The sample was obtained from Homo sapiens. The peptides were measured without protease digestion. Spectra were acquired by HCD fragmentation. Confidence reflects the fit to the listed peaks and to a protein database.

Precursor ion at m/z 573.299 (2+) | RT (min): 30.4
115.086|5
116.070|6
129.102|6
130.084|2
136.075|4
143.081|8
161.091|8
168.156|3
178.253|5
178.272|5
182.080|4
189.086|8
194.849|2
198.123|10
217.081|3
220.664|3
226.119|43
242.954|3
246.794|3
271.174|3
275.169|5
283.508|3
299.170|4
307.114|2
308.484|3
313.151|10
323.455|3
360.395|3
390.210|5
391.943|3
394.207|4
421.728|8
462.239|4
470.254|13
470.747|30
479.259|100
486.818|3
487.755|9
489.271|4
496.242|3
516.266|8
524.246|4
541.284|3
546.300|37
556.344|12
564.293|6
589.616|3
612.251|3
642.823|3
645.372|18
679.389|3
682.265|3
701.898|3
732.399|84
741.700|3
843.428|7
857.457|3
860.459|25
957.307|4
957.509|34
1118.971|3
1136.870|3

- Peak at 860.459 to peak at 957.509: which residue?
  The match is proline (P): gap 97.050, residue mass 97.053.

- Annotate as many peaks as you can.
  390.21 -> y_3 +NTR | 546.30 -> y_5 +GV | 645.37 -> y_6 +V | 732.40 -> y_7 +S | 860.46 -> y_8 +Q | 957.51 -> y_9 +P | 479.26 -> y_9++ | 189.09 -> b_2 +ST | 843.43 -> y_8-NH3 | 421.73 -> y_8-H2O++ | 470.25 -> y_9-H2O++ | 470.75 -> y_9-NH3++ | 161.09 -> a_2 | 564.29 -> precursor-H2O++ | 198.12 -> PQ-CO internal | 226.12 -> PQ internal | 313.15 -> PQS internal

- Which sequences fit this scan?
  STPQSVGVNTR, 0.99

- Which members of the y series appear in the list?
  y3, y5, y6, y7, y8 and y9.